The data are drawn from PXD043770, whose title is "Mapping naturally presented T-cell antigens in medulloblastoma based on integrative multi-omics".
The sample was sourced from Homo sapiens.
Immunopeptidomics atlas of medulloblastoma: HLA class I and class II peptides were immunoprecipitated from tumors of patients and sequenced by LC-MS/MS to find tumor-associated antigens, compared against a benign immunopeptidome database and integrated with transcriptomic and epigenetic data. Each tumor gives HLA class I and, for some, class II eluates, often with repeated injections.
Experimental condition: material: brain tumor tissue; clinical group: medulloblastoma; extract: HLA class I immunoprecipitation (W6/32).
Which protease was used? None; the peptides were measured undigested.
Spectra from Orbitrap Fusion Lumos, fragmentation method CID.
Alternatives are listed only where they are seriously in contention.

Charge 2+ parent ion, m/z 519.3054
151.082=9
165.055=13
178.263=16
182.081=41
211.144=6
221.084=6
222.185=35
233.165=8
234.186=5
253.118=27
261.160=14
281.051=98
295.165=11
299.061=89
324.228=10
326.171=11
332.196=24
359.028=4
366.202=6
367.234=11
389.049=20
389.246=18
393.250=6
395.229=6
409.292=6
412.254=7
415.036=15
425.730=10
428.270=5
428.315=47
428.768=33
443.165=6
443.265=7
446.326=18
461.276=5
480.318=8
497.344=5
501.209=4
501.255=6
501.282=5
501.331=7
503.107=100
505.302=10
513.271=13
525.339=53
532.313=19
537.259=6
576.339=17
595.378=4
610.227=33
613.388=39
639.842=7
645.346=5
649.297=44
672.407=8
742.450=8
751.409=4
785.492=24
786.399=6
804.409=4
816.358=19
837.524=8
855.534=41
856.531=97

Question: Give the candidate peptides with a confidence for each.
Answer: QLIGIFLAY [very likely]; or LFLALNIAY [long shot]
More than one sequence is compatible with the scan.

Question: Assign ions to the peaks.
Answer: 182.081 -> y1+; 253.118 -> y2+; 366.202 -> y3+; 513.271 -> y4+; 412.254 -> b4+; 525.339 -> b5+; 672.407 -> b6+; 785.492 -> b7+; 856.531 -> b8+; 395.229 -> b4-NH3+; 497.344 -> a5+; 332.196 -> internal FLA

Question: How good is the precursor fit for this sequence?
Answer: The calculated m/z comes out at 519.3051, for an error of +0.5 ppm.

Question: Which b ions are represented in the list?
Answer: b4, b5, b6, b7 and b8.

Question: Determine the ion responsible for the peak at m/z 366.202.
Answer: m/z 366.202, ion y3+, the last 3 residues (LAY), charge 1+.